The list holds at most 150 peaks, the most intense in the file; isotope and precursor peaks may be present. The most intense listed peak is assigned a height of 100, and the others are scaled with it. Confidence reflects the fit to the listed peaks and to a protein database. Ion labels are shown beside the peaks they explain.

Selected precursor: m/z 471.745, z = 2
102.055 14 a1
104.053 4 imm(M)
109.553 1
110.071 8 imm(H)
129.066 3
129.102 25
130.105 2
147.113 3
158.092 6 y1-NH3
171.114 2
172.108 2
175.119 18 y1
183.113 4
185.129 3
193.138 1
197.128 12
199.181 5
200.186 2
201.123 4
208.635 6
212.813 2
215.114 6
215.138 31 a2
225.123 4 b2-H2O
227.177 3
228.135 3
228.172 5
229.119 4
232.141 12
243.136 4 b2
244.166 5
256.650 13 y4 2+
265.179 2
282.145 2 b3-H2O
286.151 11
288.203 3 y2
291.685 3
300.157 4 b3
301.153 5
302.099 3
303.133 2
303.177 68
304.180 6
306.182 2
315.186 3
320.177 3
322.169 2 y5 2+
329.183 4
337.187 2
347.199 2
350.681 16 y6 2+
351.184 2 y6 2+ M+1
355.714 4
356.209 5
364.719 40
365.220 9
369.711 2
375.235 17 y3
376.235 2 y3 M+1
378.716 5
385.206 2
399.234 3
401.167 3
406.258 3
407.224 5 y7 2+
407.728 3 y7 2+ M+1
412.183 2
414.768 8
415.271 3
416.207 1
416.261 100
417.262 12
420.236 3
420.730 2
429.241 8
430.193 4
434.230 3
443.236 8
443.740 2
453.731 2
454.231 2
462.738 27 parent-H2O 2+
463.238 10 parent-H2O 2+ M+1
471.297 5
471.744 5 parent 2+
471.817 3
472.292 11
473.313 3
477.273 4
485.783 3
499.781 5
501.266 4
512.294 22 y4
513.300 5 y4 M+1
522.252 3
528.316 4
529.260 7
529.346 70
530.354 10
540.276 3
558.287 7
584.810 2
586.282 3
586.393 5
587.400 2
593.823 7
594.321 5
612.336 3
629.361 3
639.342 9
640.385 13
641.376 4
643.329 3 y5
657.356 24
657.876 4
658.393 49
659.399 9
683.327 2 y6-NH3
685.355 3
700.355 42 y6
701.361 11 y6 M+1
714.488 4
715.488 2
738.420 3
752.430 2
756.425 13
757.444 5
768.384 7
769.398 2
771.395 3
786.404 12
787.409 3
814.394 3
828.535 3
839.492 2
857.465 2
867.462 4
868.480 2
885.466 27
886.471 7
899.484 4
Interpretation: EIGMHSLR (confidence 0.99)
Modifications: none; Formula: C39H67N13O12S; Intensity explained: 25%; Bonds covered: 7 of 7; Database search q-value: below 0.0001; Protein match: 4-hydroxy-tetrahydrodipicolinate reductase (dapB, B2UMF1); Residues: 178-185

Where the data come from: The sample was prepared from Akkermansia muciniphila ATCC BAA-835. Sample conditions: strain: MucT (ATCC BAA-835); material: cells; medium: basal medium; treatment: vehicle control; time: 21 h. The protease used was trypsin. Instrument = Orbitrap Exploris 480; fragmentation = HCD.